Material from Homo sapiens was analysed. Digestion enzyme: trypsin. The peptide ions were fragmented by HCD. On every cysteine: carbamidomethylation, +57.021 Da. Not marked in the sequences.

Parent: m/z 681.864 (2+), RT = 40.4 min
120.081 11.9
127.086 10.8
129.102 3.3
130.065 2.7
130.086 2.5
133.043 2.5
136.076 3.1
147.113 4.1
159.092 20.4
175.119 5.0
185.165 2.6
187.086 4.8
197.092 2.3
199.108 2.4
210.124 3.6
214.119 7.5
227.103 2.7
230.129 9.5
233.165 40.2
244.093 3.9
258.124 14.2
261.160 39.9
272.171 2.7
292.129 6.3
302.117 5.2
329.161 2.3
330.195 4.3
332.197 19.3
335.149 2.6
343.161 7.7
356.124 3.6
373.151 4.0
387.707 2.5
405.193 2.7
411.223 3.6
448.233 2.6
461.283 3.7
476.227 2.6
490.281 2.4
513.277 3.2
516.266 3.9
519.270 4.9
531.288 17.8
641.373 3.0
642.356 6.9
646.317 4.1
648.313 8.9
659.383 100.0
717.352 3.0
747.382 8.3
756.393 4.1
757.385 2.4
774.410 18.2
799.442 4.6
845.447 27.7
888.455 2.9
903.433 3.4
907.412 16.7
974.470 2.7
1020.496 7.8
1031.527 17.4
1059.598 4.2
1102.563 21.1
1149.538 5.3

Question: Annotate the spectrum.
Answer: y1 (147.11) | y4 (461.28) | y6 (659.38) | y6++ (330.20) | y7 (774.41) | y7++ (387.71) | y8 (845.45) | y9 (1031.53) | y9++ (516.27) | y10 (1102.56) | b2 (261.16) | b3 (332.20) | y1-H2O (129.10) | y1-NH3 (130.09) | y6-H2O (641.37) | y6-NH3 (642.36) | y7-H2O (756.39) | y7-NH3 (757.39) | a2 (233.17) | int. PT (199.11) | int. AW-CO (230.13) | int. AW (258.12) | int. AWA (329.16) | int. WAD (373.15) | int. FAW (405.19) | int. FAWA (476.23) | int. PTGTR (513.28) | F immonium (120.08) | W immonium (159.09)

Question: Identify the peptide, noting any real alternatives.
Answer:
1) LFAWADPTGTRK (prob. 99%)

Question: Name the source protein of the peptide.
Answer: Intermembrane lipid transfer protein VPS13C (VPS13C, Q709C8), residues 3008 to 3019.

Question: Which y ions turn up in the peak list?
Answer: y1, y4, y6, y7, y8, y9 and y10.

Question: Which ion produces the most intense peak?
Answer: For m/z 659.383, the assignment is y6: the last 6 residues (PTGTRK), charge 1+.

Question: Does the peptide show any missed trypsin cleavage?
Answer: 1, after R11.